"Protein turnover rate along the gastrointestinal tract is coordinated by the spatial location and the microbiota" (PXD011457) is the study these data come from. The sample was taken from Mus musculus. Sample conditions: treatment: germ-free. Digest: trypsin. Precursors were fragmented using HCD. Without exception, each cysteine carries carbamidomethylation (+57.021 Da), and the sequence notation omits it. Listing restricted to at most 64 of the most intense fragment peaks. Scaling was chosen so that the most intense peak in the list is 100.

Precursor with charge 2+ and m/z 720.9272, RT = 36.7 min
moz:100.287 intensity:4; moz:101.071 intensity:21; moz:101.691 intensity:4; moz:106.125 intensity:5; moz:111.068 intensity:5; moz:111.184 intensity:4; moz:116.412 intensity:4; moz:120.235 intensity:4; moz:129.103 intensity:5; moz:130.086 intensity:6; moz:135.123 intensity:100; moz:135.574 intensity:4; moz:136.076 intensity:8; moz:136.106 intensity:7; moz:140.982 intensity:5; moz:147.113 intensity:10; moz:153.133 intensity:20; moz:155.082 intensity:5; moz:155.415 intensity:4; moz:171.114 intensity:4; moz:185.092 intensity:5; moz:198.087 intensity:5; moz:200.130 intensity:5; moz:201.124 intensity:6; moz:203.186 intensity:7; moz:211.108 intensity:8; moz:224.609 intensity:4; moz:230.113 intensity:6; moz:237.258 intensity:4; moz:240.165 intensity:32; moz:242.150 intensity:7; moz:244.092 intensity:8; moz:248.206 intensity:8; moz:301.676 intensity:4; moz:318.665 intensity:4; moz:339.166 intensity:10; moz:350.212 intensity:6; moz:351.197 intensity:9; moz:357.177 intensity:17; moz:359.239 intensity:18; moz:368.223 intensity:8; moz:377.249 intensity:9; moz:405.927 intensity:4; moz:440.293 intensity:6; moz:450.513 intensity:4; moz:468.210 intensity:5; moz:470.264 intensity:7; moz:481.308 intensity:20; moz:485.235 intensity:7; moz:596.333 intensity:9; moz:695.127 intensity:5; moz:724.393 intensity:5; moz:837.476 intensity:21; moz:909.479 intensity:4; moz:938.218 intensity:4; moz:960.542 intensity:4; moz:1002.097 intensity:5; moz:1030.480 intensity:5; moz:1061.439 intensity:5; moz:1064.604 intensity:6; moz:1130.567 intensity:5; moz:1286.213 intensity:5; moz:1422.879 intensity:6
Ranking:
- K[Label:13C(6)]LEVQLQDLQSK[Label:13C(6)] (prob. 99%)
Modified residues: a heavy SILAC label on K1 and a heavy SILAC label on K12
Calculated mass: 1439.8387 Da
Mass error: +0.8 ppm
From protein: Myosin-11 (Myh11, O08638)
Protein's organism: Mus musculus
Stretches of unproven order: K1-L2, V4-Q5
Labelled peaks: y1-H2O = 135.123, y2 = 240.165, y7 = 837.476, Imm-Q = 101.071, y1 = 153.133, y4 = 481.308, EVQ internal = 357.177, EVQ-H2O internal = 339.166, b3 = 377.249, y3-NH3 = 351.197, y5 = 596.333, b2 = 248.206, y3 = 368.223, QLQD internal = 485.235, y1-NH3 = 136.106, LEVQ internal = 470.264, y9 = 1064.604, y3-H2O = 350.212, y6 = 724.393, b8 = 960.542